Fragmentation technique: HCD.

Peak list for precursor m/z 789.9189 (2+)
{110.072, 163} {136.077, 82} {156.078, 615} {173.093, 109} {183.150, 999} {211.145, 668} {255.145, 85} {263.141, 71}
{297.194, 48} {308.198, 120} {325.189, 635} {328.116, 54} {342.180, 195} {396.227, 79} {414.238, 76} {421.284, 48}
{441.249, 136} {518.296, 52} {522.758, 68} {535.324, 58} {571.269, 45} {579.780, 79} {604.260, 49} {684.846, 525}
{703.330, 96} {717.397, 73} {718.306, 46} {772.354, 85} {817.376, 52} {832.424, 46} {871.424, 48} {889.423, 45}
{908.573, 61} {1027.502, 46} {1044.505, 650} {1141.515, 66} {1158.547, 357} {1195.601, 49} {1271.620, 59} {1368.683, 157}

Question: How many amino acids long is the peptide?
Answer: Number of residues: 14.

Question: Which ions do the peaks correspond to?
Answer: [(156.078, "y1"), (255.145, "y2"), (342.180, "y3"), (441.249, "y4"), (717.397, "y6"), (832.424, "y7"), (1044.505, "y9"), (522.758, "y9^2"), (1158.547, "y10"), (579.780, "y10^2"), (1271.620, "y11"), (1368.683, "y12"), (684.846, "y12^2"), (211.145, "b2"), (308.198, "b3"), (421.284, "b4"), (535.324, "b5"), (1141.515, "y10-NH3"), (571.269, "y10-NH3^2"), (518.296, "b5-NH3"), (183.150, "a2"), (263.141, "internal YV"), (325.189, "internal PIN"), (328.116, "internal PDD"), (604.260, "internal PDDLY"), (703.330, "internal PDDLYV"), (110.072, "imm H"), (136.077, "imm Y")]

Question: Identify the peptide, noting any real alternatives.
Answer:
* PLPINPDDLYVSVH (0.99)

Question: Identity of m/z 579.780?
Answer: The signal at m/z 579.780 corresponds to y10^2, namely the last 10 residues (NPDDLYVSVH), charge 2+.